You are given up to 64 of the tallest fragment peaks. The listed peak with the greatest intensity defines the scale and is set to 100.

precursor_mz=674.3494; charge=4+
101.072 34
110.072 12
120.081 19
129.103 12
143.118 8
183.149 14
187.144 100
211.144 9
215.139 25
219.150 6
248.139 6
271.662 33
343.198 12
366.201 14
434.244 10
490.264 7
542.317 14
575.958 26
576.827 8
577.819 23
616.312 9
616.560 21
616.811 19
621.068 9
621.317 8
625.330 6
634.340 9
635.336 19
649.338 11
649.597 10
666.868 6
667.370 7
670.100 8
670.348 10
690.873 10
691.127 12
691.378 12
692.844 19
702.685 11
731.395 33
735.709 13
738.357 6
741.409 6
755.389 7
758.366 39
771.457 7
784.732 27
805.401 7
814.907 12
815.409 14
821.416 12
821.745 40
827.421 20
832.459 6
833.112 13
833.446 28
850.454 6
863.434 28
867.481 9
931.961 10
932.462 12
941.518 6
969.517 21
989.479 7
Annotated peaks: 542.317 = y4, 271.662 = y4^2, 867.481 = y7, 434.244 = y7^2, 577.819 = y10^2, 635.336 = y11^2, 692.844 = y12^2, 758.366 = y13^2, 814.907 = y14^2, 863.434 = y15^2, 575.958 = y15^3, 931.961 = y16^2, 989.479 = y17^2, 702.685 = y18^3, 735.709 = y19^3, 784.732 = y20^3, 827.421 = y21^3, 215.139 = b2, 343.198 = b3, 490.264 = b4, 832.459 = b7, 969.517 = b8, 850.454 = y7-17, 187.144 = a2, 941.518 = a8, 183.149 = internal-PL-28, 211.144 = internal-PL, 101.072 = imm. Q, 110.072 = imm. H, 120.081 = imm. F, 815.409 = y14^2 13C, 932.462 = y16^2 13C
Hits:
1) TLQFVKDHPLMDDSVTPIDNRPR [0.99]
Calculated monoisotopic mass: 2693.3595 Da
Precursor error: +3.3 ppm
Share of listed intensity explained: 62%
Bonds covered: 14 of 22
From protein: Semaphorin-4D (SEMA4D, Q92854)
Organism: Homo sapiens
Order not fixed by the main ion series: T1-L2, S14-T16, P17-D19, N20-R23

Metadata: Material from Homo sapiens was analysed. Recorded for this sample: extract: whole proteome; method: triplex SILAC (light/medium/heavy), basic reversed-phase fractionation, Q Exactive; silac mix: light DMSO, medium lenalidomide 1 uM, heavy lenalidomide 10 uM; fraction: 10. The proteins underwent trypsin digestion. The technique used to fragment the peptides was HCD.